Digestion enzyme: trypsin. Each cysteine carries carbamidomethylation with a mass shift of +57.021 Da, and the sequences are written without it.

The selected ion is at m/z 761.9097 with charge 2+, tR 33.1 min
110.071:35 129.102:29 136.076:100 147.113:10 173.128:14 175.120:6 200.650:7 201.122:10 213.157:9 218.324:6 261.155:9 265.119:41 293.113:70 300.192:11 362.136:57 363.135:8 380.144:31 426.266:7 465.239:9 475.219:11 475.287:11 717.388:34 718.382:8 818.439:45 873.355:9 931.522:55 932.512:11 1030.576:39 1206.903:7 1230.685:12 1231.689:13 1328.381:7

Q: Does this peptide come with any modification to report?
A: Nope.

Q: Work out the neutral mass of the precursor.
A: In daltons, 1521.805, from (m/z − 1.00728) × 2.

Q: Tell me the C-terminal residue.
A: Lysine, i.e. K.

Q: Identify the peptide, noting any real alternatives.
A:
* YESIVITGNATLNK, 99%

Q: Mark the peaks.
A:
129.102  y1-H2O
136.076  imm(Y)
147.113  y1
173.128  internal SI-CO
201.122  internal SI
213.157  internal IV
261.155  y2
265.119  a2
293.113  b2
300.192  internal SIV
362.136  b3-H2O
380.144  b3
475.219  b4-H2O
475.287  y4
717.388  y7
818.439  y8
931.522  y9
1030.576  y10
1230.685  y12
1231.689  y12 13C

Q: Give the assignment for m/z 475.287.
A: m/z 475.287: y4, the last 4 residues (TLNK), charge 1+.

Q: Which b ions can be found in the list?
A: b2 and b3.

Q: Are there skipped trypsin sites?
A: Missed cleavages: none.

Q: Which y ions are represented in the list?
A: y1, y2, y4, y7, y8, y9, y10 and y12.